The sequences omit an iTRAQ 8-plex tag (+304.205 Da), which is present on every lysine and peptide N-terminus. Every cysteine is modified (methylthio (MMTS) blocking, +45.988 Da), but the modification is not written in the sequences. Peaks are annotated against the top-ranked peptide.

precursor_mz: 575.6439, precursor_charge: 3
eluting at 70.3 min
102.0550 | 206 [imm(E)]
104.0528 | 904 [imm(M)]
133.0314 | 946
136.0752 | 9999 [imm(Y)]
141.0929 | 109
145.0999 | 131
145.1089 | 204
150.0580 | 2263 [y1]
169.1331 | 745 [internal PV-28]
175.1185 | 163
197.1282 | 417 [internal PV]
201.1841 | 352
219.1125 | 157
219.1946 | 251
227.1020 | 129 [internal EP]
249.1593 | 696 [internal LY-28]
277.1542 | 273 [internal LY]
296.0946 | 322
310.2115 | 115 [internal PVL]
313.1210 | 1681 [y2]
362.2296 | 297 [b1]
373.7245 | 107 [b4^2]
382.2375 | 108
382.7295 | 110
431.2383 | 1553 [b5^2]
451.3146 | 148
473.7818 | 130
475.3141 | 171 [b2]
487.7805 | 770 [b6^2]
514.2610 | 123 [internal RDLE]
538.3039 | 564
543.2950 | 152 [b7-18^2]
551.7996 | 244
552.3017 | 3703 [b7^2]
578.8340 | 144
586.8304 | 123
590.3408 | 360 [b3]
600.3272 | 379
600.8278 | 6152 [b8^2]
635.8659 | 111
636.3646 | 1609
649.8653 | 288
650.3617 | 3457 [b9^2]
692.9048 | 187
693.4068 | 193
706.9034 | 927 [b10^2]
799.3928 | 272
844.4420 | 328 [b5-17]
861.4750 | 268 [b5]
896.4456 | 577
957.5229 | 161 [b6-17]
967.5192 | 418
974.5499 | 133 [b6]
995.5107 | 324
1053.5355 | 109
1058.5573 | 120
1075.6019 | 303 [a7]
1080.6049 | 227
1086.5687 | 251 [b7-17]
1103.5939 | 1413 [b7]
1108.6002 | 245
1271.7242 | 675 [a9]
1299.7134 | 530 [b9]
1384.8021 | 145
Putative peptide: GIDRDLEPVLYM [99%]
Modifications: only the fixed ones
Monoisotopic mass: 1723.9122 Da
Explained intensity: 81%
Cleavages seen: 11 of 11
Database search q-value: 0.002
Peptide ends: one end was not made by the enzyme
Stretches of unproven order: none

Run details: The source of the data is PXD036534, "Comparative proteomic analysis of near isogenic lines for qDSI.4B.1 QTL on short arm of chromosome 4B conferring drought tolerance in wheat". Taxonomy: Triticum aestivum. The protein sample was treated with trypsin for digestion. MS/MS acquired on Q Exactive HF.